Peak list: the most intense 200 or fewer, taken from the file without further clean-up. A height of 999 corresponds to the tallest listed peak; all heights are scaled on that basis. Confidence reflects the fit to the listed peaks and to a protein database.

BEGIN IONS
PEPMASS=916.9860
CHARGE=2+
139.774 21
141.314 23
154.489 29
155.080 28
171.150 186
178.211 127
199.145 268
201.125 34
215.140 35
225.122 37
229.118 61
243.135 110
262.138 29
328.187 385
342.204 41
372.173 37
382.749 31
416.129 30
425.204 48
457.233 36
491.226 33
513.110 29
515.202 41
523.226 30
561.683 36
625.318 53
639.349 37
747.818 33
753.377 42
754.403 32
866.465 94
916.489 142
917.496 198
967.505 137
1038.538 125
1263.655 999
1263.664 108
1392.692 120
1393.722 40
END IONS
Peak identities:
a2	171.150
b2	199.145
int(SI)	201.125
int(TL)	215.140
int(EI-H2O)	225.122
int(VE)	229.118
int(EI)	243.135
y2	262.138
b3	328.187
int(VEI)	342.204
y3	425.204
y5	625.318
int(PQATLQ)	639.349
y6	753.377
b8	866.465
b9	967.505
y9	1038.538
y11	1263.655
y12	1392.692
Sequence: VVEIEPQATLQSIYDK
P(correct): 99%
Runners-up: none in contention
PTMs: none
Theoretical neutral mass: 1831.9567 Da
Error: +0.4 ppm
Bonds covered: 11 of 15
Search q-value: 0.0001
Neutral mass: 1831.957 Da

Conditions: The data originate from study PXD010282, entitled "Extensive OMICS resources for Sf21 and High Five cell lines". Organisms in this study: Spodoptera frugiperda and Trichoplusia ni. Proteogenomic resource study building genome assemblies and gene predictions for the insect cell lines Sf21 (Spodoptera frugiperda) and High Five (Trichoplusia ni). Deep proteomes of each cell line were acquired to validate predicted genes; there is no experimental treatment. Experimental condition: strain: High Five; material: cells; extract: tryptic peptides, high pH reversed-phase prefractionated; method: MaxQuant Andromeda peak list, HCD FTMS. Digestion was done with trypsin. Fragments with a clear isotope pattern were recalculated as singly charged ions.